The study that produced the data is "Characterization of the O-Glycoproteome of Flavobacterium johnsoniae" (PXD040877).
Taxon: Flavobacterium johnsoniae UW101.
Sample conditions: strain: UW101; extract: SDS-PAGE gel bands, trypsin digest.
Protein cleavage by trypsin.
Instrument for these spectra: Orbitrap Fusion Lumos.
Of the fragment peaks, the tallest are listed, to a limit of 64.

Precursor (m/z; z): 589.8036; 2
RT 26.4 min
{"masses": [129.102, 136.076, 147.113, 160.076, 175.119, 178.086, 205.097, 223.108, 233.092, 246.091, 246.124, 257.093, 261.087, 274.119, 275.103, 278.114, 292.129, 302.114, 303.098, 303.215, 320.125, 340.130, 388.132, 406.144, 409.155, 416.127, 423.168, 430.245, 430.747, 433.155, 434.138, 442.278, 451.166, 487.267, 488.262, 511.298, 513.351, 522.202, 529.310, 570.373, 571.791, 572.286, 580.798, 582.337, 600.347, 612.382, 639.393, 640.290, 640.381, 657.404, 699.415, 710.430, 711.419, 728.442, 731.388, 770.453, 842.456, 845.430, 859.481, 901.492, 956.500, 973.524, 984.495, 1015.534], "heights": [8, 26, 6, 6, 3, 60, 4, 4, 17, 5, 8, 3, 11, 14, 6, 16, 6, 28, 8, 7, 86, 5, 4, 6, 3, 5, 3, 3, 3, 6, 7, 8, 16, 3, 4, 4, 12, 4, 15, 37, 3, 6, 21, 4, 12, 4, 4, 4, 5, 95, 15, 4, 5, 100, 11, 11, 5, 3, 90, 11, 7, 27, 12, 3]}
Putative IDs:
* [Acetyl]-YNMASGPIRK (0.65)
* another sequence or form (0.35)
Precursor neutral mass: 1177.593 Da
Fragment matches:
129.102 → y1-18
136.076 → imm. Y
147.113 → y1
178.086 → a1
246.091 → int NM
292.129 → a2
302.114 → b2-18
303.098 → b2-17
303.215 → y2
320.125 → b2
423.168 → a3
430.245 → y8^2
430.747 → y8^2 M+1
433.155 → b3-18
434.138 → b3-17
451.166 → b3
487.267 → y9^2
513.351 → y4
522.202 → b4
570.373 → y5
580.798 → parent-18^2
639.393 → y6-18
640.381 → y6-17
657.404 → y6
710.430 → y7-18
711.419 → y7-17
728.442 → y7
842.456 → y8-17
859.481 → y8
956.500 → y9-17
973.524 → y9